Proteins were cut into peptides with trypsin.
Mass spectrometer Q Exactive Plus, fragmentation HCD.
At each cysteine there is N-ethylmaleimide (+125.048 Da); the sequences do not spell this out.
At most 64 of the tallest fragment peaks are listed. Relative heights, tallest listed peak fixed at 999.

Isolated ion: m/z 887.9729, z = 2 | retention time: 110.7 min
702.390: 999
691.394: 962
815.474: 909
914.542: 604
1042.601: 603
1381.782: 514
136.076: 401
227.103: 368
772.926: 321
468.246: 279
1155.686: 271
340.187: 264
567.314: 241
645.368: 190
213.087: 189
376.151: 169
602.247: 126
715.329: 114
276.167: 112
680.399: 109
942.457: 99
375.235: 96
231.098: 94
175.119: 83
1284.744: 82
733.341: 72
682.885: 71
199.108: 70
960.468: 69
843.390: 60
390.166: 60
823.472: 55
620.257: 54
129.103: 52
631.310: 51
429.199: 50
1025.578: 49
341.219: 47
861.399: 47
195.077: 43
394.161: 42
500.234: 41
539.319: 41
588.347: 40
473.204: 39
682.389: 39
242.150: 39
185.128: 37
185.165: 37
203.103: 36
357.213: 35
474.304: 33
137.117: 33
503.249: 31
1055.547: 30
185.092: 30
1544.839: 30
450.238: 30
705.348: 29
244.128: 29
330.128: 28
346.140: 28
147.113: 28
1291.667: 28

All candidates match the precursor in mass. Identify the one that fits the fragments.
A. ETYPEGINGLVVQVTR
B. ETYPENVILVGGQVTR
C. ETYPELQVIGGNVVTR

Answer: C
The b and y ions that match come to 12 for A, 12 for B and 21 for C.

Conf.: very strong, 99%
Peak annotations: 136.076 (Imm-Y), 175.119 (y1), 199.108 (int PE-CO), 203.103 (a2), 213.087 (b2-H2O), 227.103 (int PE), 231.098 (b2), 242.150 (int LQ), 276.167 (y2), 340.187 (int PEL), 341.219 (int LQV), 375.235 (y3), 376.151 (b3-H2O), 390.166 (int YPE), 394.161 (b3), 468.246 (int PELQ), 473.204 (b4-H2O), 474.304 (y4), 503.249 (int YPEL), 567.314 (int PELQV), 588.347 (y5), 602.247 (b5-H2O), 620.257 (b5), 645.368 (y6), 680.399 (int PELQVI), 682.389 (y13-H2O^2+), 682.885 (y13-NH3^2+), 691.394 (y13^2+), 702.390 (y7), 705.348 (a6), 715.329 (b6-H2O), 733.341 (b6), 772.926 (y14^2+), 815.474 (y8), 843.390 (b7-H2O), 861.399 (b7), 914.542 (y9), 942.457 (b8-H2O), 960.468 (b8), 1025.578 (y10-NH3), 1042.601 (y10), 1055.547 (b9-H2O), 1155.686 (y11), 1381.782 (y13), 1544.839 (y14)